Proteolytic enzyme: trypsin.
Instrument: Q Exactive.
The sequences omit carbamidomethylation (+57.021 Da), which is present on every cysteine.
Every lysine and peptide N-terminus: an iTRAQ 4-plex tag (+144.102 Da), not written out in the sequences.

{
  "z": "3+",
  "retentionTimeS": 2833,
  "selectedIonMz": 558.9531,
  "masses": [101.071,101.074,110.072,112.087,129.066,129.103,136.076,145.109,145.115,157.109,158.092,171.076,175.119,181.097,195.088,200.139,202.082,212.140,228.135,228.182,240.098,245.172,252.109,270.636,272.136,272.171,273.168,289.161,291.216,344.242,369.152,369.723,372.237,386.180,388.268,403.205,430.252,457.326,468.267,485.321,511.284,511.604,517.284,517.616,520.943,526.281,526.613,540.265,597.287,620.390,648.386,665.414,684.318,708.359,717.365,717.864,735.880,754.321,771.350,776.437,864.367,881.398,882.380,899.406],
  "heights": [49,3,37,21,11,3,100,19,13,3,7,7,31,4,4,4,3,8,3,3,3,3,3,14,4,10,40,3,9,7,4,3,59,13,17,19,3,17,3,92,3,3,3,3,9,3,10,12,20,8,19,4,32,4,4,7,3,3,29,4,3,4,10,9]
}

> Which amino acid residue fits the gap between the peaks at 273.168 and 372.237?
The spacing comes out at 99.069. That corresponds to valine (V), residue mass 99.068.

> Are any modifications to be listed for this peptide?
No modifications to list.

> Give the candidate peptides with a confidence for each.
1. QVLYQQSSGHNNR (0.99)

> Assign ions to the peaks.
136.076 = imm. Y | 485.321 = b3 | 372.237 = b2 | 101.071 = imm. Q | 273.168 = b1 | 110.072 = imm. H | 684.318 = y6 | 175.119 = y1 | 771.350 = y7 | 112.087 = imm. R-NH3 | 597.287 = y5 | 648.386 = b4 | 145.109 = whole tag | 403.205 = y3 | 457.326 = a3 | 270.636 = y4^2+ | 386.180 = y7^2+ | 540.265 = y4 | 882.380 = y8-NH3 | 899.406 = y8 | 620.390 = a4 | 158.092 = y1-NH3 | 344.242 = a2 | 195.088 = int. GH | 369.152 = int. SSGH | 272.136 = y2-NH3 | 776.437 = b5 | 881.398 = y8-H2O | 252.109 = int. HN | 157.109 = y1-H2O | 754.321 = y7-NH3 | 289.161 = y2 | 245.172 = a1

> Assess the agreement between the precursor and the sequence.
Theoretical m/z = 558.9525, thus error = +1.1 ppm.

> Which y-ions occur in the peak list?
y1, y2, y3, y4, y5, y6, y7 and y8.

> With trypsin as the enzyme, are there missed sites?
No, none.

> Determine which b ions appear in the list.
b1, b2, b3, b4 and b5.